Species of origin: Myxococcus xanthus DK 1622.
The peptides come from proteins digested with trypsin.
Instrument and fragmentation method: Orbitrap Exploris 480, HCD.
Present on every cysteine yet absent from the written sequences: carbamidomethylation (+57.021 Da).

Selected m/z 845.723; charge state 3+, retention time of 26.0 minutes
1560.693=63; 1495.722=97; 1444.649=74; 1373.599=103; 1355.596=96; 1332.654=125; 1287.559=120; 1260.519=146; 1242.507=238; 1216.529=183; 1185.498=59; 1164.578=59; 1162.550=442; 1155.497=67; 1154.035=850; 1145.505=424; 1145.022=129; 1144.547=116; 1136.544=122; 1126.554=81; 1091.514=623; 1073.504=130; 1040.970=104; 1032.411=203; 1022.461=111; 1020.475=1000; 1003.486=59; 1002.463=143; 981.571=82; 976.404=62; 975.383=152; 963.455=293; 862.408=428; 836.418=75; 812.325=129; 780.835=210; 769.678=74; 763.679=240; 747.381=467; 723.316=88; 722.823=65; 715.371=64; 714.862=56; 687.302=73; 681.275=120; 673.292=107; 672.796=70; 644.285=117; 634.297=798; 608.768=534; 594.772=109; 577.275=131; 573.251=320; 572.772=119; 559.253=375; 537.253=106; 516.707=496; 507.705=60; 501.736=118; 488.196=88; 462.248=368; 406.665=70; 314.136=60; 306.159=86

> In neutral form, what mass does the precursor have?
2534.147 Da, the result of (m/z minus 1.00728) times 3.

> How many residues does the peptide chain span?
Peptide length = 24 residues.

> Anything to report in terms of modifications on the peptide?
No, nothing to report.

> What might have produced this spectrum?
EVPESETHMYGIAAGTDLGDGVMR
Match confidence: 99%

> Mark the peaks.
[(306.159, "y2"), (314.136, "internal PES"), (462.248, "y4"), (501.736, "y10-H2O++"), (537.253, "y11-H2O++"), (572.772, "y12-H2O++"), (577.275, "y5"), (634.297, "y6"), (687.302, "b12++"), (722.823, "b13++"), (747.381, "y7"), (769.678, "y22+++"), (862.408, "y8"), (963.455, "y9"), (1002.463, "y10-H2O"), (1020.475, "y10"), (1040.970, "y20++"), (1073.504, "y11-H2O"), (1091.514, "y11"), (1144.547, "y12-H2O"), (1145.022, "y22-H2O++"), (1162.550, "y12"), (1185.498, "b10-H2O"), (1242.507, "b11-H2O"), (1260.519, "b11"), (1332.654, "y14"), (1355.596, "b12-H2O"), (1373.599, "b12"), (1444.649, "b13"), (1495.722, "y15")]